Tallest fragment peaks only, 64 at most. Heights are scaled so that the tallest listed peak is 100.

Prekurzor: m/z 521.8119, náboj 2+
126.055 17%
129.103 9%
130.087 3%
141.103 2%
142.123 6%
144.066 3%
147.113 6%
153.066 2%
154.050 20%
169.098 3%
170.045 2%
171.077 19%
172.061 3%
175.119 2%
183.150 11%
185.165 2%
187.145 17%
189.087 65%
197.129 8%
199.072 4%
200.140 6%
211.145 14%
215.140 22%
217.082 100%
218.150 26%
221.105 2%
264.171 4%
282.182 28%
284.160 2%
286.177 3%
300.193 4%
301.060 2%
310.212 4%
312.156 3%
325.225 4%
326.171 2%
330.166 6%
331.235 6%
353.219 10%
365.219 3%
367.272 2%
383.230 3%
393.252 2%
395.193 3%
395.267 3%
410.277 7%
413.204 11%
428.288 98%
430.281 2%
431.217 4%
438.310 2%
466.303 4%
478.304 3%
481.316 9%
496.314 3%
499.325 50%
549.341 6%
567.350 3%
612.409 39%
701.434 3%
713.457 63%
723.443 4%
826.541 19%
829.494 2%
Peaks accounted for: 147.113 = y1, 218.150 = y2, 331.235 = y3, 428.288 = y4, 499.325 = y5, 612.409 = y6, 713.457 = y7, 826.541 = y8, 217.082 = b2, 330.166 = b3, 431.217 = b4, 129.103 = y1-H2O, 130.087 = y1-NH3, 200.140 = y2-H2O, 410.277 = y4-H2O, 199.072 = b2-H2O, 312.156 = b3-H2O, 413.204 = b4-H2O, 189.087 = a2, 141.103 = internal-AP-CO, 169.098 = internal-AP, 183.150 = internal-PL-CO, 187.145 = internal-IT-CO, 197.129 = internal-IT-H2O, 211.145 = internal-PL, 215.140 = internal-IT, 282.182 = internal-IAP, 286.177 = internal-TIA, 353.219 = internal-APLA, 383.230 = internal-TIAP, 395.267 = internal-IAPL
Best match: SEITIAPLAK
Assignment confidence: 0.99
PTMs: none
Chemical formula: C47H83N11O15
Matched intensity: 81%
Cleavages seen: 8 of 9
Residues whose order the peaks leave open: S1-E2

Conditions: Origin (species): Homo sapiens. Fragmentation technique: HCD.